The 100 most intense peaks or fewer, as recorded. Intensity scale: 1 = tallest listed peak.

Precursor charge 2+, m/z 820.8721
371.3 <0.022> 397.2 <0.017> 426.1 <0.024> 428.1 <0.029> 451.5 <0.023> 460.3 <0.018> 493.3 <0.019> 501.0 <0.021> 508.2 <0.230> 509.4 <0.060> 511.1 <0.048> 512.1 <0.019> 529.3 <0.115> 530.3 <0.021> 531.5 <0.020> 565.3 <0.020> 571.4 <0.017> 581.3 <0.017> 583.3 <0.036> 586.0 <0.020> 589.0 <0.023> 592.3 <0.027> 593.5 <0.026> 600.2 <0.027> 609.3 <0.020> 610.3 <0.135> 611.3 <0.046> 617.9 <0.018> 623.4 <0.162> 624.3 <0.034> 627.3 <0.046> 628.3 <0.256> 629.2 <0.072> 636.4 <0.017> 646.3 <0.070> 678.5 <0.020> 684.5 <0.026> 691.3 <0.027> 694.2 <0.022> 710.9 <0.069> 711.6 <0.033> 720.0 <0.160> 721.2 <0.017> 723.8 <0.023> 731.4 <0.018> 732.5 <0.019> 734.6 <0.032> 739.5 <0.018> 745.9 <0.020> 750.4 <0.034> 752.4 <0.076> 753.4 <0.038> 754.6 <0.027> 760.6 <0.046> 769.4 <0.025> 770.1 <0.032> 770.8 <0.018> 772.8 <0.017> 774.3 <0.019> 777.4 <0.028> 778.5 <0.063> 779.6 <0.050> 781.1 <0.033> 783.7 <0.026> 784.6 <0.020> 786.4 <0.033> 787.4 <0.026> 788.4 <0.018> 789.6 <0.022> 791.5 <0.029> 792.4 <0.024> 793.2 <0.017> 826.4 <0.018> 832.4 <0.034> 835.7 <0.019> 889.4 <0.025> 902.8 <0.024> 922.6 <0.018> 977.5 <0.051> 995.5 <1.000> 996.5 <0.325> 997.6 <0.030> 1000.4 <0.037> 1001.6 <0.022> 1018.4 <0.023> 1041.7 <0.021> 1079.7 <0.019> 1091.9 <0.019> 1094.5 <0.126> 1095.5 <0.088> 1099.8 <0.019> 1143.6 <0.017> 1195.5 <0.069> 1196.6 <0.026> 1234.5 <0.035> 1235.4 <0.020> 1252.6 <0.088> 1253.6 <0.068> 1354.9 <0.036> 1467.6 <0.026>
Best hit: N(deam)SWGTVWGEDGYIR
Confidence: strong, 95%
Other candidates: none
Mods: deamidation on N1 | Molecular formula: C74H101N19O24 | Calculated monoisotopic mass: 1639.7267 Da | Precursor mass error: +1.8 ppm | Intensity explained: 62% | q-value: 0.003 | Measured neutral mass: 1639.730 Da | Residues whose order the peaks leave open: N1-S2, G11-R14
Fragment annotation: 995.5 [y8], 996.5 [y8+i], 628.3 [b6-H2O], 508.2 [y4], 623.4 [y5], 720.0 [y12^2], 1094.5 [y9], 529.3 [b5-H2O], 1095.5 [y9+i], 1252.6 [y11], 752.4 [y6], 646.3 [b6], 1195.5 [y10], 1253.6 [y11+i], 509.4 [y4+i], 977.5 [y8-H2O], 753.4 [y6+i], 1000.4 [b9-H2O], 1234.5 [y11-H2O], 832.4 [b7], 624.3 [y5+i], 428.1 [b4-H2O], 1196.6 [y10+i], 889.4 [b8], 1018.4 [b9], 371.3 [b3-H2O], 1001.6 [b9-H2O+i], 1235.4 [y11-H2O+i]

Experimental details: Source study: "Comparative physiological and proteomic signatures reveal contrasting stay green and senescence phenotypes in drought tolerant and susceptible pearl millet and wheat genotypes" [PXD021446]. The study covers Triticum aestivum and [Pennisetum] glaucum subsp. monodii. Recorded for this sample: extract: total protein, SDS-PAGE pre-fractionated, in-gel tryptic digest. For digestion, trypsin was used. Mass spectrometer LTQ Orbitrap Elite, fragmentation CID. MS2 resolution: low (0.5 m/z tolerance).